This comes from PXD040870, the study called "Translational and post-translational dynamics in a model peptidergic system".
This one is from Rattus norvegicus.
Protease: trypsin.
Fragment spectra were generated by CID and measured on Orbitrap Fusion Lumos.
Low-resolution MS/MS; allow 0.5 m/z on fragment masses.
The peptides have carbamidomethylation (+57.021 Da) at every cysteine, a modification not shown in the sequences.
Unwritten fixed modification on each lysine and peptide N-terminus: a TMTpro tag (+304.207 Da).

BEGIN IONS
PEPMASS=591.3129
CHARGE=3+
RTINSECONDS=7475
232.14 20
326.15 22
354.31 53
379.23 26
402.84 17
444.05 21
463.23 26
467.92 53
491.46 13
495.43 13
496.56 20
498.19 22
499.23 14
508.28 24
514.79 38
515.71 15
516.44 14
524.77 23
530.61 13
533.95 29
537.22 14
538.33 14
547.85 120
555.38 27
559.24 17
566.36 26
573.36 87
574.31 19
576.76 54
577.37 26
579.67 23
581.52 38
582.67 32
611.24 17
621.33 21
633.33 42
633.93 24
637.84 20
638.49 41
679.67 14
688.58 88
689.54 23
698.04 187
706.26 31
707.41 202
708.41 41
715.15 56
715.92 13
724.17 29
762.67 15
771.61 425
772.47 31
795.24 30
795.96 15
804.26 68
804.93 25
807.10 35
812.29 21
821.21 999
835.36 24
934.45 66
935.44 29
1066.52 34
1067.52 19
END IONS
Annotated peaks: 326.15: y2+ +CF | 498.19: y4+ +TA | 524.77: b9++ | 581.52: b10++ +I | 637.84: b11++ +L | 688.58: b12++ +T | 379.23: y3-H2O+ | 707.41: y6-NH3+ | 708.41: y6-NH3+ iso1
Potential peptides:
1. ALDVGSGSGILTACF (85%)
2. something unlisted (15%)
Modifications: only the fixed ones; Mass error: +1.2 ppm; Protein match: Protein-L-isoaspartate(D-aspartate) O-methyltransferase (Pcmt1, P22062); Neutral mass: 1770.917 Da